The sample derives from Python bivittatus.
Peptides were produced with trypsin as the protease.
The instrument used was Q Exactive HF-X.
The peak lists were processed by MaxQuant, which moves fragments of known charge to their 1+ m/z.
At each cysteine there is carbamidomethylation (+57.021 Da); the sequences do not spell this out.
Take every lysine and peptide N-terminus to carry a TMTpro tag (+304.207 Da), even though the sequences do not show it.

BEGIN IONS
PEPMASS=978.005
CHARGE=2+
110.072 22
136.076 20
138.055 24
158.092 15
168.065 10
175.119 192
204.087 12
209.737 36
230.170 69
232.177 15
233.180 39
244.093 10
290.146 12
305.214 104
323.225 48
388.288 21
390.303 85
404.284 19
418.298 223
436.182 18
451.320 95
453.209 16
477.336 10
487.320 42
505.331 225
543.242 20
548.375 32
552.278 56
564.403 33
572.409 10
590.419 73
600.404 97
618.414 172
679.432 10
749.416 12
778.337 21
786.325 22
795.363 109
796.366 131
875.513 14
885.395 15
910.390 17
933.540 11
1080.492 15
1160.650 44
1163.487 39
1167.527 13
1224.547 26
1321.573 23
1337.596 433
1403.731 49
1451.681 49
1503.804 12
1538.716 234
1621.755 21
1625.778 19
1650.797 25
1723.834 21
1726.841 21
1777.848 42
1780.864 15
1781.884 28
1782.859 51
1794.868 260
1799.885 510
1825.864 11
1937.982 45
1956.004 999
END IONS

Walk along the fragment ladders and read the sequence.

The precursor has m/z 978.005 and charge 2+, which gives a neutral mass of 1953.995 Da.

The y ladder begins at 19.018 (water plus a proton) and is read from the C-terminus:
y1 175.119: +156.101 = R
y2 290.146: +115.027 = D
y3 453.209: +163.063 = Y
y4 552.278: +99.069 = V
y6 795.363: +243.085 = maybe D + Q, or E + N, or G + W; order not shown
y7 910.390: +115.027 = D
y9 1080.492: +170.102 = maybe A + V, or G + L/I; order not shown
y10 1167.527: +87.035 = S
y11 1224.547: +57.020 = G
y12 1337.596: +113.049 = P(+15.99)
Interval from the last y ion to the full peptide (MH+): 617.41 = a gap, not read here

The b ladder begins at 1.007 (a proton) and is read from the N-terminus:
b1 418.298: +417.291 = L/I with the terminal +304.21
b2 505.331: +87.033 = S
b3 618.414: +113.083 = L/I
b? 875.513: +257.099 = maybe A + W, or C(+57.02) + P, or E + Q; order not shown
b? 1160.650: +285.137 = maybe E + R, or V + W; order not shown
b? 1403.731: +243.081 = maybe D + Q, or E + N, or G + W; order not shown

Together the steps give LSLP(+15.99)GS[170.102]D[243.081]VYDR, with each open stretch written as its mass. Mass does not tell L from I, so L stands for either.

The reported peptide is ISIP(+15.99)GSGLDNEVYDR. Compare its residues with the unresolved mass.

The gap of 170.102 is GL, calculated 170.106.
The gap of 243.081 is NE, calculated 243.086.
Calculated mass 1953.997 Da; observed 1953.995 Da.

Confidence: probable, 90%
Fragment matches: y12 (1337.596), b2 (505.331), b1 (418.298), y1 (175.119), b3 (618.414), y6 (795.363), cleaved tag (305.214), b3-H2O (600.404), a1 (390.303), a3 (590.419), y4 (552.278), b11 (1403.731), b9 (1160.650), b2-H2O (487.320), y11 (1224.547), y6-NH3 (778.337), Y immonium (136.076), int(P(+15.99)GSGLD) (543.242), y3-NH3 (436.182), y7 (910.390), y3 (453.209), y9 (1080.492), y1-NH3 (158.092), b6 (875.513), y10 (1167.527), y2 (290.146), a2 (477.336)